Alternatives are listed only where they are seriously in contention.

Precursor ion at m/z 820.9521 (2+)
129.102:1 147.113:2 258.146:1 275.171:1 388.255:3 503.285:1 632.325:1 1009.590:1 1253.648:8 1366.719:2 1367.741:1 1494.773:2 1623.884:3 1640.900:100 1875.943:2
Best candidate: IRELQQQIEDLQK [strong]
Elemental formula: C70H121N21O24
Precursor mass error: +0.2 ppm
Explained intensity: 95%
Backbone bonds with an ion: 5 of 12
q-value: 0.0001
Protein match: Protein Hook homolog 1 (HOOK1, Q9UJC3)
Protein positions: 517-529
Taxon: Homo sapiens
Observed mass: 1639.890 Da
Order not fixed by the main ion series: I1-I8
Fragment annotation: y1-H2O at 129.102, y1 at 147.113, y2-NH3 at 258.146, y2 at 275.171, y3 at 388.255, y4 at 503.285, y5 at 632.325, b8 at 1009.590, b10 at 1253.648, b11 at 1366.719, b12 at 1494.773, p at 1640.900

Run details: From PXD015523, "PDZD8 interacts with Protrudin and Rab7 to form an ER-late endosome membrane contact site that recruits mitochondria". Sample source (organism): Homo sapiens. Experimental condition: strain: HCT116; material: cells; treatment: DSP crosslinking; extract: immunoprecipitation, on-bead tryptic digest. Protease for the digest: trypsin. Data were collected on Q Exactive Plus. Fragments with a clear isotope pattern were recalculated as singly charged ions.